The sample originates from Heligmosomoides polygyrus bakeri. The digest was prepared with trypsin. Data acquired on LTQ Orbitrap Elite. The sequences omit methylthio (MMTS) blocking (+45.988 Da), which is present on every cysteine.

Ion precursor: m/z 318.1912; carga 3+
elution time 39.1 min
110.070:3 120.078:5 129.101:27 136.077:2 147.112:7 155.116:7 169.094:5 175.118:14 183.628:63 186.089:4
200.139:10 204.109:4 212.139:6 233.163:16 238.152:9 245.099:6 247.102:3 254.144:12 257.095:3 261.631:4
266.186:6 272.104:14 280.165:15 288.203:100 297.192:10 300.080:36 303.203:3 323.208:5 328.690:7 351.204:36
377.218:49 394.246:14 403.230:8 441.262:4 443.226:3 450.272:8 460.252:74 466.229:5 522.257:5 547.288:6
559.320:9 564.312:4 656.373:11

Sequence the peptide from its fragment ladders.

The precursor ion at m/z 318.1912 carries charge 3+, so its neutral mass is 951.552 Da.

y-ion ladder, read starting at the C-terminus, from H2O plus a proton (19.018):
y1 175.118: +156.100 = R
y2 288.203: +113.085 = L/I
y3 403.230: +115.027 = D
y4 460.252: +57.022 = G
y5 559.320: +99.068 = V
y6 656.373: +97.053 = P
From the last y ion up to MH+: 296.19 = a stretch of undetermined residues

In the b series, reading runs from the N-terminus and begins at a proton (1.007):
b2 200.139: +199.132 = maybe A + K; order not shown
b3 297.192: +97.053 = P
b4 394.246: +97.054 = P

Together the steps give <gap 199.132>PPVGDLR, with each open stretch written as its mass. Each L may be isoleucine.

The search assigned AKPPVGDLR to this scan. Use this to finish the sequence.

199.132: AK, 199.132 by calculation
Peptide mass: 951.550 Da (calculated).

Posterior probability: 99%
Ion assignments: {"y1+": 175.12, "b2+": 200.14, "b5-H2O++": 238.15, "y5++": 280.17, "y2+": 288.20, "b3+": 297.19, "internal-KPP": 323.21, "y6++": 328.69, "internal-PPVG": 351.20, "y7++": 377.22, "b4+": 394.25, "y3+": 403.23, "y8++": 441.26, "y4-NH3+": 443.23, "y4+": 460.25, "internal-PPVGD": 466.23, "y5+": 559.32, "y6+": 656.37}